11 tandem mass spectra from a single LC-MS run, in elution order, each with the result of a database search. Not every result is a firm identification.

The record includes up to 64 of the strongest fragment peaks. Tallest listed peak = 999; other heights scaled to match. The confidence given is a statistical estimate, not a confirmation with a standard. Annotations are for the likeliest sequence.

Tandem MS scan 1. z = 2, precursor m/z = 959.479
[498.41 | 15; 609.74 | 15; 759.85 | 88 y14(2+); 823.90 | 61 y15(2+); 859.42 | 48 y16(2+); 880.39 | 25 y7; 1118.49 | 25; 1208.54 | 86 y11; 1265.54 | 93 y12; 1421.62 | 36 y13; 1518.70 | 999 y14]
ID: TVAKPK[Formyl]GPSGSPWYGSDR [about even, 40%]

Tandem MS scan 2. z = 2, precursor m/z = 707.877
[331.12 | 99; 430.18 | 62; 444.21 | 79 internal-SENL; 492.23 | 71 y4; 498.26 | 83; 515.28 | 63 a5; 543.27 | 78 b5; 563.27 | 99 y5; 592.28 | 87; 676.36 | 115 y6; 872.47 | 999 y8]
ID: VSENLPVLATDEK [highly likely, 90%]

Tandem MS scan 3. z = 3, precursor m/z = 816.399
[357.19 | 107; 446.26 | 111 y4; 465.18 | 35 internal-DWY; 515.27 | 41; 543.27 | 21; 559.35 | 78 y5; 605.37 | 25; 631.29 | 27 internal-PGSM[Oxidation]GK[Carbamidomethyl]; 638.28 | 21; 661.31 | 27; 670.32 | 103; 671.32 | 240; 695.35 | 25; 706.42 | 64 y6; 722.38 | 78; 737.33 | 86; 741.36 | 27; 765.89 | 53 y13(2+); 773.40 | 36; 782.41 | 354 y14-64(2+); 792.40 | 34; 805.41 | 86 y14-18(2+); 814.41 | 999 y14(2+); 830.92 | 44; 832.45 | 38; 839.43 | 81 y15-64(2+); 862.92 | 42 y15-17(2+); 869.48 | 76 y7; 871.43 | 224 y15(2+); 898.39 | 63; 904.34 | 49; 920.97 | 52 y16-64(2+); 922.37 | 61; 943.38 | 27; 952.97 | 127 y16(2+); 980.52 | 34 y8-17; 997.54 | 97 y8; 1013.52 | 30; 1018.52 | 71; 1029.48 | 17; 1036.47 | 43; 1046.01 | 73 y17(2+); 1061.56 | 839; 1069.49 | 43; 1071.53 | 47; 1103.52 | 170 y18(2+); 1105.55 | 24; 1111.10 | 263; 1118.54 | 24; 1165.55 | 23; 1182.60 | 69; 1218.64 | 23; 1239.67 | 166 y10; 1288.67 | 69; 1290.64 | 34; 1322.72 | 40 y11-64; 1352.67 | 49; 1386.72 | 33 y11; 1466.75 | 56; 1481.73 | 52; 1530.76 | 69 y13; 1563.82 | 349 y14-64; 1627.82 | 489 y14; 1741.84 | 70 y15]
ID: LQDWYNPGSM[Oxidation]GK[Carbamidomethyl]QYFLGLEK [more likely than not, 75%]

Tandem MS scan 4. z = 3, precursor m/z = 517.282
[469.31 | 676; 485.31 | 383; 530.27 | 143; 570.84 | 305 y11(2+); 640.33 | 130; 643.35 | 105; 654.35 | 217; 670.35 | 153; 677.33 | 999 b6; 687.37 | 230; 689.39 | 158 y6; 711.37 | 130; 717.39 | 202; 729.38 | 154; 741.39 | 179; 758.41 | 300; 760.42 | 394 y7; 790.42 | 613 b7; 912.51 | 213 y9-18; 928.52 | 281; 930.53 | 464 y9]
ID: FFDPLGLASDP[Oxidation]VKK [less likely, 35%]

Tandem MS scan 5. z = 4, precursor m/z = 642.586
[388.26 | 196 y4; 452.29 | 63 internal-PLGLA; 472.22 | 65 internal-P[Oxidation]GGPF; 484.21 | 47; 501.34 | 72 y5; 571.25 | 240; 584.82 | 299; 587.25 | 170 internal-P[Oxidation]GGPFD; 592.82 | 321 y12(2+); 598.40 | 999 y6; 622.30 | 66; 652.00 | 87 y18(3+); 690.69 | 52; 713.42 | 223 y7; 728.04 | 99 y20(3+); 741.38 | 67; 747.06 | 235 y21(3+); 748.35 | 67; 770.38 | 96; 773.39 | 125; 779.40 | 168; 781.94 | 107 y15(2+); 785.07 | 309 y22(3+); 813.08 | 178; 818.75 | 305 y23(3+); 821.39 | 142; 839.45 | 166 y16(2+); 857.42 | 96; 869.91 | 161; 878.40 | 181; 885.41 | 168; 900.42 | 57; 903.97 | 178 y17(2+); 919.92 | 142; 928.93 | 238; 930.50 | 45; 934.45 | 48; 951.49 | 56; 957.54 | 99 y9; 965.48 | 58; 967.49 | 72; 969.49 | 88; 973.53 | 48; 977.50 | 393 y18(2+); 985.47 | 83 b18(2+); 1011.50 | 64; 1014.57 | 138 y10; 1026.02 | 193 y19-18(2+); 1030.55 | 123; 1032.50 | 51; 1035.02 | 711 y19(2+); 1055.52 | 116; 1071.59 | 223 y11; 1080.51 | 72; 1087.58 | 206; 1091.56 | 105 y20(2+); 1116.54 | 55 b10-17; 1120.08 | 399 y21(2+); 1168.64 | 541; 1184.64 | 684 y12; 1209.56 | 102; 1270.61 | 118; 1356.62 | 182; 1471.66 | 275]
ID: ITNGLDFEDKLHP[Oxidation]GGPFDPLGLAK [about even, 60%] or ITNGLDFEDKLH[Oxidation]PGGPFDPLGLAK [less likely, 5%]
Too few site-determining ions to place the modification firmly.

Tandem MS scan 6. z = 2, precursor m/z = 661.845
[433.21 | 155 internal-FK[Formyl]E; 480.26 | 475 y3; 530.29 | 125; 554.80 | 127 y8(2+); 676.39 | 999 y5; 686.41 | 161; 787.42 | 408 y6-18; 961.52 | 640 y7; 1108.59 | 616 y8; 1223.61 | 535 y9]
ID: VDFK[Formyl]EPVWFK [highly likely, 90%]

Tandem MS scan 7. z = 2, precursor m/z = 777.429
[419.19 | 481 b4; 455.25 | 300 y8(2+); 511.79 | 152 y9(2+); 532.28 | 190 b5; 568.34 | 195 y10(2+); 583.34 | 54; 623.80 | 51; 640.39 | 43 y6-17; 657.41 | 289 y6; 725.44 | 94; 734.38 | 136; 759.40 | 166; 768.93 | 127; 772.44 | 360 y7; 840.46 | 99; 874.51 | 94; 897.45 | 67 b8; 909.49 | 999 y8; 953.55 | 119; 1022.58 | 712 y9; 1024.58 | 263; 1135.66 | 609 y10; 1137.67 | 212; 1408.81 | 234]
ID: [Formyl]-SFGVLIHDQGIALR [less likely, 30%] or S[Formyl]FGVLIHDQGIALR [less likely, 10%]
Too few site-determining ions to place the modification firmly.

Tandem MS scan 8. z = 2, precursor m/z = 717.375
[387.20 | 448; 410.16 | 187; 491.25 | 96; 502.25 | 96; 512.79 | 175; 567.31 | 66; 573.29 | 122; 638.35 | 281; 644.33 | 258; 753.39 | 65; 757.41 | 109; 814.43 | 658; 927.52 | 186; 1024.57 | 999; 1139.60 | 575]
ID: not identified

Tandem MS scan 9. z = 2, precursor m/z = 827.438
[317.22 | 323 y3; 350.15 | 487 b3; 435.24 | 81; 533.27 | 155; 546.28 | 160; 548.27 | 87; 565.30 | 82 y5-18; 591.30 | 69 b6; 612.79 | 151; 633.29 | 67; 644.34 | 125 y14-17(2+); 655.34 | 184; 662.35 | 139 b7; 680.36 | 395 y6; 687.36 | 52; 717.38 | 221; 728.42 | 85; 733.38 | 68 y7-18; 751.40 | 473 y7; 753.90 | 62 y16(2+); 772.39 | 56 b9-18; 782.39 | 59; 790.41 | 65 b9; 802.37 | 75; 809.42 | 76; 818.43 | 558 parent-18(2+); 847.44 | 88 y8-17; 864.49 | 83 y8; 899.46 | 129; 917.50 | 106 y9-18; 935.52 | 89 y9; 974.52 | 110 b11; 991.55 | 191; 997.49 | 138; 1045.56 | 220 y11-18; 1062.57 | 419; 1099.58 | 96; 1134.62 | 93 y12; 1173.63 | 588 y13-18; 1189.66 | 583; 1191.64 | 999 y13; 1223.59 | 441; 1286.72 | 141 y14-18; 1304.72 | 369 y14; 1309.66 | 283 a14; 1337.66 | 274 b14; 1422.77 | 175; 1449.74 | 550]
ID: FAMLGAAGAIAPEILGK, carrying an aluminium ion in place of three protons (+23.958 Da) at an undetermined site [highly likely, 90%]

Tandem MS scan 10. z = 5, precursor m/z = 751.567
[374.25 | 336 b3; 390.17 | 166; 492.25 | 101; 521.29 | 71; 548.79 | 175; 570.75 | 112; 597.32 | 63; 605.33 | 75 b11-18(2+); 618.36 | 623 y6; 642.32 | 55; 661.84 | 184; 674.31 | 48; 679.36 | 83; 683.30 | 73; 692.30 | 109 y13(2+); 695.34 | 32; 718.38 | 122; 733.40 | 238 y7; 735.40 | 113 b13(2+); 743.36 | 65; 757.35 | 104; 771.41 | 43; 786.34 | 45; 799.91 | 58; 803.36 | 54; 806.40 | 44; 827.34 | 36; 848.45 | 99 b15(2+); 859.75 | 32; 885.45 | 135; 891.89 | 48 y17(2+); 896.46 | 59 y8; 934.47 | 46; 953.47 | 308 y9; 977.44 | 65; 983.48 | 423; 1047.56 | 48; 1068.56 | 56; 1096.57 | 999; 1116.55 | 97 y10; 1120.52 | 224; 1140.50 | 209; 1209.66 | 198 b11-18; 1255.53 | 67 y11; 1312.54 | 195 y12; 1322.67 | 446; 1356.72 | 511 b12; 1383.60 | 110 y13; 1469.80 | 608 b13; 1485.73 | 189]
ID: IFLPDGLLDRSEIPEYLNGEVAGDYGYDPFGLGK with an aluminium ion in place of three protons (+23.958 Da) (unlocalised) [about even, 40%]

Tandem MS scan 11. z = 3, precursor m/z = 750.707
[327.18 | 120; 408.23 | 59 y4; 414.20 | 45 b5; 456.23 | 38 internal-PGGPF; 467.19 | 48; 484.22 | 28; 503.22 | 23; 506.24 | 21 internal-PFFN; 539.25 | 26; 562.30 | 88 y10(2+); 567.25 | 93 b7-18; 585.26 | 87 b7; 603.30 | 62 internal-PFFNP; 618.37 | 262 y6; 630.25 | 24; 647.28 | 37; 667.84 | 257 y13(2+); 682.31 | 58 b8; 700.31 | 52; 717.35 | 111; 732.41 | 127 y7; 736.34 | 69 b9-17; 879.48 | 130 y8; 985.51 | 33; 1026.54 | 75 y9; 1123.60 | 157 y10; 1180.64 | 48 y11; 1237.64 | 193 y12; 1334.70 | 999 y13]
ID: [Formyl]-GLAGSGNPAYPGGPFFNPLGFGK [about even, 45%] or GLAGS[Formyl]GNPAYPGGPFFNPLGFGK [about even, 40%]
Too few site-determining ions to place the modification firmly.

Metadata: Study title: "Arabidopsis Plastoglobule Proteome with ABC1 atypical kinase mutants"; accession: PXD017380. The origin of the sample is Arabidopsis thaliana. The sample: strain: Col-0; time: 2.5 weeks growth; medium: soil, 16 hour photoperiod. The proteins had been digested by trypsin. The instrument in this experiment was Q Exactive.